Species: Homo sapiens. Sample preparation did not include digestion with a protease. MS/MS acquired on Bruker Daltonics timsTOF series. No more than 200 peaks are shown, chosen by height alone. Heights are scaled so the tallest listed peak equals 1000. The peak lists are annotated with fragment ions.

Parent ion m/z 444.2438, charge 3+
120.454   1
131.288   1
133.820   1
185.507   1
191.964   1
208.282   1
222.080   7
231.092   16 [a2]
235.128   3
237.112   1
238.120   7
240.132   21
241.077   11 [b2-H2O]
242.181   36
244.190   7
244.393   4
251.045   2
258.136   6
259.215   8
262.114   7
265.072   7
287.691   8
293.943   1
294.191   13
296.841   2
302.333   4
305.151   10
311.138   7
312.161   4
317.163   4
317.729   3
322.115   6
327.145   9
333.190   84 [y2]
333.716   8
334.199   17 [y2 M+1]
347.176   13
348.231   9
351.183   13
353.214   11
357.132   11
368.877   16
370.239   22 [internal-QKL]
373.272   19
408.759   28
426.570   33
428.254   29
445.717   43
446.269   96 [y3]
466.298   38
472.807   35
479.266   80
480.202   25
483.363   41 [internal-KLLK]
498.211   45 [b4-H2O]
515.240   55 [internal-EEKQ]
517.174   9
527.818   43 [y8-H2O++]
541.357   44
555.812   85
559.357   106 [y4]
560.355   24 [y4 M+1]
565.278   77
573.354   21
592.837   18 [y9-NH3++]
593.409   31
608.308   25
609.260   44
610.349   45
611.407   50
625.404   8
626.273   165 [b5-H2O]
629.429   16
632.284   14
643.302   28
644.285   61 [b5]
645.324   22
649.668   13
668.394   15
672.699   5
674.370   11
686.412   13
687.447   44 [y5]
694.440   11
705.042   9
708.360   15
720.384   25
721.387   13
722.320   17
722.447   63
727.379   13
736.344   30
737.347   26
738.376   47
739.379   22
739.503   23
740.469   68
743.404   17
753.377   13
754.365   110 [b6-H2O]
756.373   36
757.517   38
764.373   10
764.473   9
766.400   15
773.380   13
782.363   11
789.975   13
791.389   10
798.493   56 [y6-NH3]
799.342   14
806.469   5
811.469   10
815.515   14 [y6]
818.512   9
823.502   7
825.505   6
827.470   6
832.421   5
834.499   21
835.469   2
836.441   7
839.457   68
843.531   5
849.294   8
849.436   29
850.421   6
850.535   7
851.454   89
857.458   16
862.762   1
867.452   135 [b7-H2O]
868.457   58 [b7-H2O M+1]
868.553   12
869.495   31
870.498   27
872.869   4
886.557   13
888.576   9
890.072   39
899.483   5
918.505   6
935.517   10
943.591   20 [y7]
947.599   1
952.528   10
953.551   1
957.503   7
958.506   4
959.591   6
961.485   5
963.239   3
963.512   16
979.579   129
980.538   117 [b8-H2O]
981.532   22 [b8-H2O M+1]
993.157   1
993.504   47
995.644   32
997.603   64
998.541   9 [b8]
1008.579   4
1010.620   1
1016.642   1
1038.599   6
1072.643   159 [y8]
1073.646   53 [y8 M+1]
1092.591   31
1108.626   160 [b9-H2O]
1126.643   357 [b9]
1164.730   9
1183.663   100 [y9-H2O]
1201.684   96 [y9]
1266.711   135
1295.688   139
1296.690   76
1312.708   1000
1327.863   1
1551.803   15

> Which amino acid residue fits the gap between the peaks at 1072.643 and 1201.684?
The difference is 129.041, which corresponds to glutamate (E), residue mass 129.043.

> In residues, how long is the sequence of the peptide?
The peptide has 10 residues.

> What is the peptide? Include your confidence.
EEEKQKLLKW
ID confidence: very high

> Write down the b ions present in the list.
b5, b8 and b9.